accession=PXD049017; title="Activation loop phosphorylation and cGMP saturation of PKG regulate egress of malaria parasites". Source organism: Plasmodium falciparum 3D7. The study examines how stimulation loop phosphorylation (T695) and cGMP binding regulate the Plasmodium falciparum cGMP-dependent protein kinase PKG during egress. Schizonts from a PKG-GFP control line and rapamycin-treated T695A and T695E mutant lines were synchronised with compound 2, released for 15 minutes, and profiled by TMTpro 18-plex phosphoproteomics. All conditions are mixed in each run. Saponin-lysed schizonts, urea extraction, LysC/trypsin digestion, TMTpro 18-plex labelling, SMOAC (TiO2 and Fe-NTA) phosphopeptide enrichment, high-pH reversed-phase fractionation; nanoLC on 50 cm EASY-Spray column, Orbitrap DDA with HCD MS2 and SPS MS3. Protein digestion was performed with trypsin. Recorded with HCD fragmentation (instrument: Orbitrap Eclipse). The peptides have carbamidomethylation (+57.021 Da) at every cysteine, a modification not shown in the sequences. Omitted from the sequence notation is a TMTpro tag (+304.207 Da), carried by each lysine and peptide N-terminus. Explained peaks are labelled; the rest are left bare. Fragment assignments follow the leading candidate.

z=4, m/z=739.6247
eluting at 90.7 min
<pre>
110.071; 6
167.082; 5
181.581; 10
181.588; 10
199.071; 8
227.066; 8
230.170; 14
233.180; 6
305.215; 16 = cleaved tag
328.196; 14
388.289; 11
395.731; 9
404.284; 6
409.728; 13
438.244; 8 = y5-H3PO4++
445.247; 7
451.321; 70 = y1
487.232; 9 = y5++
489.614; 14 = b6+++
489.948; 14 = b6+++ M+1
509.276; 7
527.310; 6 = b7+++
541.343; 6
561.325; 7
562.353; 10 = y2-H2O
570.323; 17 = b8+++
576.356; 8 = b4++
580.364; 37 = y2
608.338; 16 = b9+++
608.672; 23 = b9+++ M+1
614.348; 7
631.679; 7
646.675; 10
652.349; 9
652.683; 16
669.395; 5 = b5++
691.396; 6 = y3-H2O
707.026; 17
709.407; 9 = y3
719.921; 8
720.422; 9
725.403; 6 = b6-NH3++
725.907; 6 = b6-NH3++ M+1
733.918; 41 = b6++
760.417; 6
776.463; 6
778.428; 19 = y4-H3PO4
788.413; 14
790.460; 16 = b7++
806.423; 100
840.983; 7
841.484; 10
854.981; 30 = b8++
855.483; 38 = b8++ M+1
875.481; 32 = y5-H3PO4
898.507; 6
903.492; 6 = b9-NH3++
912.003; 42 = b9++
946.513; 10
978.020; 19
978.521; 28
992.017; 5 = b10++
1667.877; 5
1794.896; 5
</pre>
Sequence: KREEWEIENCPS[Phospho]EEK 0.99
Modified residues: phosphorylation on S12
Theoretical neutral mass: 2954.4667 Da
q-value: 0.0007
Species: Plasmodium falciparum
Neutral mass: 2954.470 Da